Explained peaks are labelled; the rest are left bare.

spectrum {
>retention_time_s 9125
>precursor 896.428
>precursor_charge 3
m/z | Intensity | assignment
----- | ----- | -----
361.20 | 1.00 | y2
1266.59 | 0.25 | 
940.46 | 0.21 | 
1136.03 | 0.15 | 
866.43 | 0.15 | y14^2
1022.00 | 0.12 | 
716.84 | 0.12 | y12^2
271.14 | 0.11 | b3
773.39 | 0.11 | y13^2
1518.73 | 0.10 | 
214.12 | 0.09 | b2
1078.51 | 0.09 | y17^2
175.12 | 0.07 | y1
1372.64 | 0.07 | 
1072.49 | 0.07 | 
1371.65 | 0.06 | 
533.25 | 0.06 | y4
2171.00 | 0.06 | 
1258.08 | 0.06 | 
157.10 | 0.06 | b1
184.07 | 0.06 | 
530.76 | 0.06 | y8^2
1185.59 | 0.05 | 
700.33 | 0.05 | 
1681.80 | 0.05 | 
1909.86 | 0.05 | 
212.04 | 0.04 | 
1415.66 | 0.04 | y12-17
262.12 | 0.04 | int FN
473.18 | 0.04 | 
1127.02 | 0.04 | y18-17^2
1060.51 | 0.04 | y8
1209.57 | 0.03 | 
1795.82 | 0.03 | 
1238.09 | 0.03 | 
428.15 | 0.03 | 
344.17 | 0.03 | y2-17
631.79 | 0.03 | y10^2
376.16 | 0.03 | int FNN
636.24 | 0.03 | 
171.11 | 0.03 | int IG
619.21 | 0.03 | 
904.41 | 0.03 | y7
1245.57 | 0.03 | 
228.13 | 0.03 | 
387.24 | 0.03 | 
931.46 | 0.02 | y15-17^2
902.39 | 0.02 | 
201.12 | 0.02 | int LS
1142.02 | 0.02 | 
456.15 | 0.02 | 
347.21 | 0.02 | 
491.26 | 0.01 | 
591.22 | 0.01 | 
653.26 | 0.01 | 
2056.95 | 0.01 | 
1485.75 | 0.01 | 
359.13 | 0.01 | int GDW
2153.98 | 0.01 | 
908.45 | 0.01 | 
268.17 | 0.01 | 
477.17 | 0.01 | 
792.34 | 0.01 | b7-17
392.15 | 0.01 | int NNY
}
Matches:
* [+43.0058]-IGGFNNYFWIGLSDRELEGDWR: very likely
Modifications: carbamylation on the N-terminus
Chemical formula: C123H171N33O36
Calculated monoisotopic mass: 2686.2564 Da
Matched intensity: 54%

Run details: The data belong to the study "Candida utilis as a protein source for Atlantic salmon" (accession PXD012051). Taxon: Salmo salar. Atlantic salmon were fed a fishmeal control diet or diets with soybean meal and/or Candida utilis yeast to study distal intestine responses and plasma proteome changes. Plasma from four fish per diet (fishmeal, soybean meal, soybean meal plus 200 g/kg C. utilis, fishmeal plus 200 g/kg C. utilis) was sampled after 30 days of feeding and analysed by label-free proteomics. Conditions of this sample: material: blood plasma. Protein cleavage by trypsin. The spectra were recorded on Q Exactive.